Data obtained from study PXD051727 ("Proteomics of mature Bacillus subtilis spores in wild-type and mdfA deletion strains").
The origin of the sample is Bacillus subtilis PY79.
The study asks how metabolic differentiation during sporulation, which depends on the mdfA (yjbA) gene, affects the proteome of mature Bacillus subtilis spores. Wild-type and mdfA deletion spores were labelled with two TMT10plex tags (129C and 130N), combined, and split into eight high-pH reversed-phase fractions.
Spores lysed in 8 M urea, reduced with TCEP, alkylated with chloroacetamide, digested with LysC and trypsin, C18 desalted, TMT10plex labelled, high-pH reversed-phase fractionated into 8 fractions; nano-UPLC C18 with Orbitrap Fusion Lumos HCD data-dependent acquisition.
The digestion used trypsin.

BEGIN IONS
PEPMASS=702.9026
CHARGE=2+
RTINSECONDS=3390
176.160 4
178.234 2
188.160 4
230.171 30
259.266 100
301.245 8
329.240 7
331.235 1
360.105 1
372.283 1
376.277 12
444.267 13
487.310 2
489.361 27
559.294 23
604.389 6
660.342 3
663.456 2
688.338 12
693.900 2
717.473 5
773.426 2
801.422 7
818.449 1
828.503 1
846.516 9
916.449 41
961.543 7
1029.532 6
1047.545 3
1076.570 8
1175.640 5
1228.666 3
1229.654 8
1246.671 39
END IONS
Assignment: [TMT6plex]-VDDELDLK[TMT6plex], 0.99
Formula: C56[13C]8H107N11[15N]2O21 | Monoisotopic mass: 1403.7914 Da | Precursor error: -0.5 ppm | Explained intensity: 57% | Cleavages seen: 7 of 7 | Protein: Small ribosomal subunit protein bS1 homolog (ypfD, P38494) | Taxon: Bacillus subtilis | Order not fixed by the main ion series: none
Peak annotations: 916.449 = b6, 230.171 = cleaved tag, 489.361 = y2, 559.294 = b3, 444.267 = b2, 376.277 = y1, 688.338 = b4, 846.516 = y5, 1076.570 = y7, 301.245 = a1, 961.543 = y6, 801.422 = b5, 329.240 = b1, 604.389 = y3, 1029.532 = b7, 717.473 = y4, 660.342 = a4, 773.426 = a5, 693.900 = prec-H2O^2, 828.503 = y5-H2O, 360.105 = DDE internal